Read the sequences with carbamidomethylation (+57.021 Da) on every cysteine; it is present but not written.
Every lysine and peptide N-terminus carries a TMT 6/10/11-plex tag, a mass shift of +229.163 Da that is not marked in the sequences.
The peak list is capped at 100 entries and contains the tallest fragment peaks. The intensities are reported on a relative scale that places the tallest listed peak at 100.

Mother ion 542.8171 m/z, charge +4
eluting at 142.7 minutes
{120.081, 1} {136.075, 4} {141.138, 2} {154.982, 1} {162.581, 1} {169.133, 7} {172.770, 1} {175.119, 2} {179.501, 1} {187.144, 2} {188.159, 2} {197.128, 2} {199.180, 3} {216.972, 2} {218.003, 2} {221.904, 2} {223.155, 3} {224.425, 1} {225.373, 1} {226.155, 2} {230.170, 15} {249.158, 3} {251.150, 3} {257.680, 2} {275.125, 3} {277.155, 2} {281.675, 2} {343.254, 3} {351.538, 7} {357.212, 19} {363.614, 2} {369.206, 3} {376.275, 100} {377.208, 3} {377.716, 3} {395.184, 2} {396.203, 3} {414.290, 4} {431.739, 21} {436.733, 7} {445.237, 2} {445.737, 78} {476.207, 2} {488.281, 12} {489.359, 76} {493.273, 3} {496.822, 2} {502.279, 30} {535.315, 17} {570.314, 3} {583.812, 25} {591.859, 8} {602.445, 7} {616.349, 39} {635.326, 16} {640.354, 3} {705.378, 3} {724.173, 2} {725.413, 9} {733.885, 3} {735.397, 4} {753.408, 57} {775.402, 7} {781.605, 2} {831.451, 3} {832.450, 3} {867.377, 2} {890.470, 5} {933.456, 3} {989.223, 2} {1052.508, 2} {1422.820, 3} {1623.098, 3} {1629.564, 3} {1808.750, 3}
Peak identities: 376.275 y1 +K; 489.359 y2 +L; 602.445 y3 +L; 414.290 b2 +AL; 616.349 b4 +SD; 753.408 b5 +H; 377.208 b5++; 890.470 b6 +H; 445.737 b6++; 502.279 b7++ +I; 583.812 b8++ +Y; 640.354 b9++ +L; 735.397 b5-H2O; 436.733 b6-H2O++; 493.273 b7-H2O++; 831.451 b13-H2O++; 725.413 a5; 223.155 internal-HI-CO; 249.158 internal-IY-CO; 251.150 internal-HI; 275.125 internal-HH; 277.155 internal-IY; 136.075 imm Y; 230.170 cleaved tag
Suggested sequence: ALSDHHIYLEGTLLK (0.99)
Chemical formula: C94[13C]8H164N22[15N]2O27 | Theoretical neutral mass: 2167.2407 Da | Precursor mass error: -0.6 ppm | Species: Homo sapiens | Observed mass: 2167.239 Da | Stretches of unproven order: A1-L2, S3-D4, E10-T12

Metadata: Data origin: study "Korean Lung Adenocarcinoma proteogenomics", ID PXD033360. Taxonomy: Homo sapiens. Recorded for this sample: material: lung tissue; clinical group: never-smoker lung adenocarcinoma without EGFR or ALK alteration; extract: tryptic peptides, high-pH reversed-phase fraction, global proteome; fraction: 20. Protease for the digest: trypsin. Precursors were fragmented using HCD; instrument: Q Exactive.